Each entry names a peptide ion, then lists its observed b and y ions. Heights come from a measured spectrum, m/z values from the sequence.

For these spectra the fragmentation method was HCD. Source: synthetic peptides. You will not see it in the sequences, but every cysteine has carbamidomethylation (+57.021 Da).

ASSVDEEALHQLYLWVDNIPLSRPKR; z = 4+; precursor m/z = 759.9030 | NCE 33
159.076; 431 <b2+>
175.119; 436 <y1+>
186.127; 16 <y4+++>
215.138; 20 <y5+++>
246.108; 97 <b3+>
345.177; 39 <b4+>
400.267; 99 <y3+>
427.272; 212 <y7++>
460.204; 56 <b5+>
483.814; 47 <y8++>
494.284; 25 <y12+++>
540.835; 729 <y9++>
584.267; 54 <b11++>
598.349; 571 <y10++>
640.810; 26 <b12++>
647.883; 777 <y11++>
712.401; 306 <y17+++>
740.923; 973 <y12++>
750.095; 84 <y18+++>
773.774; 162 <y19+++>
797.465; 555 <y13++>
816.789; 163 <y20+++>
853.537; 128 <y7+>
859.803; 234 <y21+++>
878.996; 482 <y14++>
898.145; 1000 <y22+++>
931.168; 332 <y23+++>
935.539; 361 <y15++>
954.831; 110 <b25+++>
960.179; 440 <y24+++>
989.189; 83 <y25+++>
999.568; 398 <y16++>
1039.469; 29 <b10+>
1068.097; 495 <y17++>
1080.664; 32 <y9+>
1124.639; 145 <y18++>
1160.158; 91 <y19++>
1167.528; 51 <b11+>
1195.691; 25 <y10+>
1224.679; 56 <y20++>
1280.612; 53 <b12+>
1346.714; 36 <y22++>
1443.675; 47 <b13+>
1556.759; 28 <b14+>

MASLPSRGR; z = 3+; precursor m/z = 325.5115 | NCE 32
175.119; 792 <y1+>
203.085; 92 <b2+>
232.140; 225 <y2+>
238.140; 54 <y4++>
286.667; 1000 <y5++>
343.209; 152 <y6++>
386.725; 695 <y7++>
422.243; 925 <y8++>
475.274; 98 <y4+>
572.326; 654 <y5+>

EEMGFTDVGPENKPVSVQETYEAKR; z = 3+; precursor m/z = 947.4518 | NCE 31
175.119; 221 <y1+>
259.092; 503 <b2+>
303.214; 37 <y2+>
374.251; 112 <y3+>
447.154; 83 <b4+>
503.294; 49 <y4+>
512.757; 60 <y8++>
594.223; 87 <b5+>
605.807; 49 <y10++>
666.357; 108 <y5+>
703.867; 123 <y12++>
767.405; 167 <y6+>
767.915; 65 <y13++>
810.297; 53 <b7+>
824.936; 68 <y14++>
896.447; 189 <y7+>
937.984; 468 <y16++>
966.495; 894 <y17++>
1016.029; 340 <y18++>
1024.506; 364 <y8+>
1073.542; 276 <y19++>
1123.574; 117 <y9+>
1124.066; 486 <y20++>
1197.600; 97 <y21++>
1210.606; 266 <y10+>
1226.111; 248 <y22++>
1291.631; 95 <y23++>
1309.675; 52 <y11+>
1406.727; 1000 <y12+>
1534.822; 70 <y13+>

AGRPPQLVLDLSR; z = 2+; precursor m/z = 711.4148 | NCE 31
175.119; 321 <y1+>
285.167; 891 <b3+>
375.235; 1000 <y3+>
524.301; 124 <b10++>
569.335; 650 <y10++>
702.414; 228 <y6+>
720.415; 81 <b7+>
932.568; 99 <b9+>
1040.610; 94 <y9+>
1047.595; 938 <b10+>
1137.663; 810 <y10+>
1247.711; 69 <b12+>

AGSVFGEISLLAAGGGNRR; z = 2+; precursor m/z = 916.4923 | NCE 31
175.119; 895 <y1+>
216.098; 277 <b3+>
315.166; 275 <b4+>
536.305; 378 <y11++>
592.847; 1000 <y12++>
685.879; 210 <y14++>
758.402; 349 <y8+>
759.413; 347 <y15++>
808.947; 285 <y16++>
848.415; 191 <b9+>
852.463; 445 <y17++>
880.974; 290 <y18++>
1071.602; 420 <y11+>
1184.686; 255 <y12+>
1370.750; 254 <y14+>
1517.818; 222 <y15+>
1657.866; 323 <b18+>

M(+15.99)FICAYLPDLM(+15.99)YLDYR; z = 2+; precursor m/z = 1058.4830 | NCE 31
175.119; 52 <y1+>
295.111; 543 <b2+>
338.182; 689 <y2+>
408.195; 681 <b3+>
453.209; 65 <y3+>
729.357; 57 <y5+>
802.326; 157 <b6+>
989.476; 213 <y7+>
1201.556; 1000 <y9+>
1314.640; 257 <y10+>
1477.703; 192 <y11+>
1548.740; 78 <y12+>
1708.771; 121 <y13+>

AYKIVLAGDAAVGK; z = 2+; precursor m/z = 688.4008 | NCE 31
147.113; 37 <y1+>
204.134; 225 <y2+>
235.108; 62 <b2+>
303.203; 160 <y3+>
363.203; 164 <b3+>
374.240; 74 <y4+>
445.277; 133 <y5+>
476.287; 477 <b4+>
501.785; 12 <b10++>
560.304; 41 <y6+>
571.351; 244 <y12++>
575.355; 215 <b5+>
617.325; 254 <y7+>
652.882; 19 <y13++>
688.362; 1000 <y8+>
759.476; 50 <b7+>
801.446; 479 <y9+>
900.515; 663 <y10+>
931.525; 12 <b9+>
1002.562; 21 <b10+>
1013.599; 429 <y11+>
1073.599; 41 <b11+>
1141.694; 52 <y12+>
1172.667; 13 <b12+>

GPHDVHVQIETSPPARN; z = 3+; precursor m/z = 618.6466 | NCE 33
133.061; 56 <y1+>
155.081; 47 <b2+>
277.656; 271 <y5++>
292.140; 76 <b3+>
322.151; 155 <b6++>
371.685; 194 <b7++>
407.167; 44 <b4+>
435.714; 1000 <b8++>
436.217; 302 <y8++>
457.252; 217 <y4+>
492.257; 255 <b9++>
492.759; 135 <y9++>
506.236; 78 <b5+>
554.305; 745 <y5+>
556.778; 298 <b10++>
556.788; 298 <y10++>
607.302; 165 <b11++>
641.337; 347 <y6+>
643.295; 217 <b6+>
650.818; 37 <b12++>
674.852; 30 <y12++>
724.386; 62 <y13++>
742.384; 811 <y7+>
781.900; 69 <y14++>
850.429; 134 <y15++>
870.422; 141 <b8+>
871.427; 534 <y8+>
983.506; 45 <b9+>
984.511; 339 <y9+>
1112.548; 115 <b10+>
1112.569; 115 <y10+>
1211.638; 37 <y11+>

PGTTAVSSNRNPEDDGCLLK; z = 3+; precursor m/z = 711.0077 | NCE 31
147.113; 466 <y1+>
155.081; 829 <b2+>
256.129; 623 <b3+>
260.197; 343 <y2+>
357.177; 206 <b4+>
373.281; 125 <y3+>
428.214; 332 <b5+>
523.745; 98 <y9++>
527.282; 157 <b6+>
543.270; 102 <b11++>
590.333; 391 <y5+>
656.318; 106 <b13++>
713.831; 102 <b14++>
715.838; 60 <y12++>
759.354; 223 <y13++>
802.870; 863 <y14++>
820.387; 122 <y7+>
852.404; 1000 <y15++>
879.871; 126 <b17++>
887.923; 697 <y16++>
938.447; 526 <y17++>
988.971; 324 <y18++>
992.955; 79 <b19++>
1017.481; 771 <y19++>
1046.482; 135 <y9+>

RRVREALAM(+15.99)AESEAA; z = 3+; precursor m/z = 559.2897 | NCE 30
161.092; 417 <y2+>
290.135; 55 <y3+>
441.275; 39 <b7++>
476.794; 29 <b8++>
550.311; 48 <b9++>
585.830; 114 <b10++>
650.351; 334 <b11++>
693.867; 144 <b12++>
758.388; 1000 <b13++>
793.907; 219 <b14++>

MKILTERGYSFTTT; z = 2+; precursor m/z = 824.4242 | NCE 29
120.066; 193 <y1+>
221.113; 513 <y2+>
260.143; 863 <b2+>
322.161; 111 <y3+>
373.227; 887 <b3+>
486.311; 184 <b4+>
590.313; 120 <b10++>
663.847; 222 <b11++>
714.371; 605 <b12++>
758.904; 172 <y13++>
764.895; 507 <b13++>
872.502; 143 <b7+>
932.447; 107 <y8+>
1061.490; 212 <y9+>
1092.587; 231 <b9+>
1162.537; 677 <y10+>
1179.619; 200 <b10+>
1275.622; 948 <y11+>
1326.688; 583 <b11+>
1388.706; 1000 <y12+>
1427.735; 304 <b12+>

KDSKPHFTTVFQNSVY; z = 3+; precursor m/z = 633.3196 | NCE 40
182.081; 1000 <y1+>
244.129; 200 <b2+>
281.150; 148 <y2+>
331.161; 86 <b3+>
347.188; 39 <b6++>
420.722; 66 <b7++>
459.256; 261 <b4+>
471.246; 56 <b8++>
521.769; 405 <b9++>
571.304; 855 <b10++>
644.838; 318 <b11++>
693.368; 113 <b6+>
708.867; 86 <b12++>
840.436; 147 <b7+>
941.484; 56 <b8+>
957.468; 51 <y8+>
1042.532; 55 <b9+>
1141.600; 183 <b10+>
1288.668; 56 <b11+>

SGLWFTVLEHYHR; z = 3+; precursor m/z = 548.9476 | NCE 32
145.061; 79 <b2+>
175.119; 237 <y1+>
258.145; 152 <b3+>
306.654; 84 <y4++>
312.178; 160 <y2+>
371.175; 25 <y5++>
427.717; 160 <y6++>
444.224; 93 <b4+>
475.241; 200 <y3+>
477.251; 232 <y7++>
527.775; 595 <y8++>
601.309; 1000 <y9++>
612.300; 394 <y4+>
694.349; 608 <y10++>
741.343; 429 <y5+>
750.891; 20 <y11++>
779.402; 26 <y12++>
854.427; 507 <y6+>
953.495; 266 <y7+>
1054.543; 333 <y8+>
1201.611; 80 <y9+>

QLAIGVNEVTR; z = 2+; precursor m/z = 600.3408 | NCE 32
175.119; 51 <y1+>
242.150; 264 <b2+>
276.167; 35 <y2+>
309.664; 3 <y5++>
313.187; 224 <b3+>
375.235; 52 <y3+>
426.271; 14 <b4+>
444.251; 25 <y8++>
504.278; 29 <y4+>
618.321; 207 <y5+>
717.389; 147 <y6+>
774.410; 1000 <y7+>
887.495; 341 <y8+>
958.532; 588 <y9+>
1071.616; 29 <y10+>